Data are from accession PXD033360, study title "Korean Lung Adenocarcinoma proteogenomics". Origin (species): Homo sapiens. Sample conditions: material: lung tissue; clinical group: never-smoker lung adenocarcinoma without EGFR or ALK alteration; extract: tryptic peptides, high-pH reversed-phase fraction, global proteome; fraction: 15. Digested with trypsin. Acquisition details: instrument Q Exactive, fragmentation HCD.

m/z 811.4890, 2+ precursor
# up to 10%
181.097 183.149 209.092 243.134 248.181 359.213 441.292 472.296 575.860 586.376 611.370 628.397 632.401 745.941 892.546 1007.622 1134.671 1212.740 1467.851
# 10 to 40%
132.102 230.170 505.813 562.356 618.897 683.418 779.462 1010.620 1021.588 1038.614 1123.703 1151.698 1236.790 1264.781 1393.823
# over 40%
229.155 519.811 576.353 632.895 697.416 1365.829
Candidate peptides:
#1 (tmt)-EIRPALELLEPI: near certain, 99%
PTMs: a TMT 6/10/11-plex tag on the N-terminus
Calculated monoisotopic mass: 1620.9653 Da
Error: -1.2 ppm
Matched intensity: 79%
Bond coverage: 8 of 11
Protein: Rab GDP dissociation inhibitor beta (GDI2, P50395)
Protein positions: 365-376
Measured neutral mass: 1620.963 Da
Cleavage: one end was not made by the enzyme
Labelled peaks:
132.102  y1
229.155  y2
359.213  b1
472.296  b2
628.397  b3
1038.614  b7
519.811  b7++
1151.698  b8
576.353  b8++
1264.781  b9
632.895  b9++
1393.823  b10
697.416  b10++
745.941  b11++
611.370  b3-NH3
779.462  b5-NH3
892.546  b6-NH3
1021.588  b7-NH3
1134.671  b8-NH3
1010.620  a7
1123.703  a8
1236.790  a9
1365.829  a10
243.134  internal-LE
230.170  tag ion